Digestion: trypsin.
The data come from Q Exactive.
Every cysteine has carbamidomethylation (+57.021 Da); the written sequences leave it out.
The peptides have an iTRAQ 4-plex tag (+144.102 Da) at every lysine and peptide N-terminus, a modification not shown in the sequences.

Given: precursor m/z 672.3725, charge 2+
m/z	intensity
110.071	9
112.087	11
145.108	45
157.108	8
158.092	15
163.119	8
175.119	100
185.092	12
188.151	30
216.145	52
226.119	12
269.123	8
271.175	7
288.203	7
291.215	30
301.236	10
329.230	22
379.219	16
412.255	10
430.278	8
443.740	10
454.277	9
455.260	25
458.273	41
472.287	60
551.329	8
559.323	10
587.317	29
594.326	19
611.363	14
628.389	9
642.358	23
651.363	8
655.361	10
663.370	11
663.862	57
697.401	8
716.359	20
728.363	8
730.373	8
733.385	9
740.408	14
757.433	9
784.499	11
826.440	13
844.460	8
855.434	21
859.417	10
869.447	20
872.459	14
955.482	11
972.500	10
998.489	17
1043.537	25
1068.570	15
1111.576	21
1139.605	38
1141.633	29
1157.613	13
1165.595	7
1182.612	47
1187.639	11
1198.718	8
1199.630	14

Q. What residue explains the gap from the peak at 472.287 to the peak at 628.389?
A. Here the gap is 156.102, a match for arginine (R) with its residue mass of 156.101.

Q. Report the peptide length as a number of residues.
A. Its length is 10 residues.

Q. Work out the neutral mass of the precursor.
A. By the relation M = (m/z − 1.00728) × 2, M is 1342.730 Da.

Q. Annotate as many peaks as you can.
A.
y1 +R 175.119
y2 +L 288.203
y4 +PS 472.287
y5 +R 628.389
y6 +E 757.433
y6²⁺ 379.219
y7²⁺ +E 443.740
b1 +A 216.145
b2 +L 329.230
b3 +E 458.273
b4 +E 587.317
b5 +E 716.359
b6 +R 872.459
y1-H2O 157.108
y1-NH3 158.092
y2-NH3 271.175
y4-H2O 454.277
y4-NH3 455.260
y5-NH3 611.363
y6-NH3 740.408
y7-NH3 869.447
y8-NH3 998.489
y9-NH3 1111.576
b6-NH3 855.434
a1 188.151
a2 301.236
a3 430.278
a4 559.323
a6 844.460
p-H2O²⁺ 663.370
p-NH3²⁺ 663.862
PS internal 185.092
imm(R-NH3) 112.087
tag ion 145.108

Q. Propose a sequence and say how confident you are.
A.
- ALEEERPSLR | secure

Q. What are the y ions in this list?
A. y1, y2, y4, y5, y6 and y7.

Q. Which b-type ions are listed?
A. b1, b2, b3, b4, b5 and b6.

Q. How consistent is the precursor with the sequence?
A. Theoretical m/z = 672.3736, thus error = -1.6 ppm.

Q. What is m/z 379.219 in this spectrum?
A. You are looking at y6²⁺ at m/z 379.219, which corresponds to the last 6 residues (ERPSLR), charge 2+.